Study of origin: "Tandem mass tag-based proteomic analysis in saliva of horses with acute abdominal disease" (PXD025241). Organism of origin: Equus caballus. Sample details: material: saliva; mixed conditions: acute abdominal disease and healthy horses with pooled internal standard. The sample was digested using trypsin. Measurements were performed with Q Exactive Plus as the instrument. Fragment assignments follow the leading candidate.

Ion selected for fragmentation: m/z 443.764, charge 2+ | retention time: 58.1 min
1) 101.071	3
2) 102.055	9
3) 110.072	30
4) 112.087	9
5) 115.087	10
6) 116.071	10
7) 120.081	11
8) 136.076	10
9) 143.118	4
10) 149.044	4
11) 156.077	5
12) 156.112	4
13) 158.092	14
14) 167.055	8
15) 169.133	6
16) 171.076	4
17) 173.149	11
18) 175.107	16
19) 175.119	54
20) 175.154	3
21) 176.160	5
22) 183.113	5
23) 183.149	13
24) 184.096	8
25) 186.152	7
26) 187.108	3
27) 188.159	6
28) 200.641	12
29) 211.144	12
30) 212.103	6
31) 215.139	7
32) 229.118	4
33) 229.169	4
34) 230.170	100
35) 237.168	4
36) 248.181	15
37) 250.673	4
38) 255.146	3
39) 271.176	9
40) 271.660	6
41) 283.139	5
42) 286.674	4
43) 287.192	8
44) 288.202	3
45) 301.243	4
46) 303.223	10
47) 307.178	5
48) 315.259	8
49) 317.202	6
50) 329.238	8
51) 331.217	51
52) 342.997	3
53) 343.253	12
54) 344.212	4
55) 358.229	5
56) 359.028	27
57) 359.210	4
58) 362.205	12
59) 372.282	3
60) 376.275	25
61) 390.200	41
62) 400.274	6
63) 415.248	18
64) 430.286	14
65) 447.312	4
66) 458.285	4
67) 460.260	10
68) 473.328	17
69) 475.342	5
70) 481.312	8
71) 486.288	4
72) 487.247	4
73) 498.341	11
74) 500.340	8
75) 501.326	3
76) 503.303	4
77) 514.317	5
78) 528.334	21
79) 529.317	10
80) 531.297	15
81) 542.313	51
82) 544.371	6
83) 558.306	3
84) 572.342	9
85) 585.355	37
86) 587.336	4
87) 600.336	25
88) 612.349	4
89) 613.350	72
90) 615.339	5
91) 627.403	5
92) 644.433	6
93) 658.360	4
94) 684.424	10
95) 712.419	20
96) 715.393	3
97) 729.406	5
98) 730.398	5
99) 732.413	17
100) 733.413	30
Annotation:
175.107,y2 +VG
331.217,b1 +[+229.1629]-T
542.313,b3 +PN
613.350,b4 +A
712.419,b5 +V
303.223,a1
400.274,a2
514.317,a3
585.355,a4
684.424,a5
230.170,intact tag
Likeliest peptide: [+229.1629]-TPNAVVG (medium)
Precursor neutral mass: 885.513 Da